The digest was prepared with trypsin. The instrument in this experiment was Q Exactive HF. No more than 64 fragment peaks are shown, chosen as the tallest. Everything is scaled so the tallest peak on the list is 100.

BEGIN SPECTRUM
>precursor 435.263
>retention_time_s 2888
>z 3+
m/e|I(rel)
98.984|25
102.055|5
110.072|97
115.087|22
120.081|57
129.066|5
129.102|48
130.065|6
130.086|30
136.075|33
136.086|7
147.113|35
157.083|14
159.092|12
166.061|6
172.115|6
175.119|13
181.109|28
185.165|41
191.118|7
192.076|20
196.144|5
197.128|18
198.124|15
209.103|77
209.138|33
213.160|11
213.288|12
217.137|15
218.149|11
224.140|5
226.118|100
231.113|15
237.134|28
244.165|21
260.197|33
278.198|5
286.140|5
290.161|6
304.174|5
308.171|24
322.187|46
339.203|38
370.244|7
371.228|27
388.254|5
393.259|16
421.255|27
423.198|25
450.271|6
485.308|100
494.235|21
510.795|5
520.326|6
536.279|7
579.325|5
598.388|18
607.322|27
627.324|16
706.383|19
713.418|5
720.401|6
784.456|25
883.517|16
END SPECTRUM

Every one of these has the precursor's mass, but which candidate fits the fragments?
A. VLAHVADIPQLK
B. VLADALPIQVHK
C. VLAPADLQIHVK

It is A, VLAHVADIPQLK. Matched b and y ions stand at 13 for A, 3 for B and 3 for C.

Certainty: 99%
Peak identities:
| m/z | ion |
|---|---|
| 485.31 | y4 |
| 110.07 | immonium H |
| 129.10 | y1-H2O |
| 322.19 | int(LAH) |
| 185.17 | a2 |
| 339.20 | int(IPQ) |
| 147.11 | y1 |
| 260.20 | y2 |
| 130.09 | y1-NH3 |
| 371.23 | y3-NH3 |
| 421.26 | b4 |
| 423.20 | int(HVAD) |
| 784.46 | y7 |
| 308.17 | int(AHV) |
| 706.38 | b7 |
| 598.39 | y5 |
| 393.26 | a4 |
| 883.52 | y8 |
| 213.16 | b2 |
| 370.24 | y3-H2O |
| 520.33 | b5 |
| 510.80 | y9^2 |
| 388.25 | y3 |
| 713.42 | y6 |
| 286.14 | int(VAD) |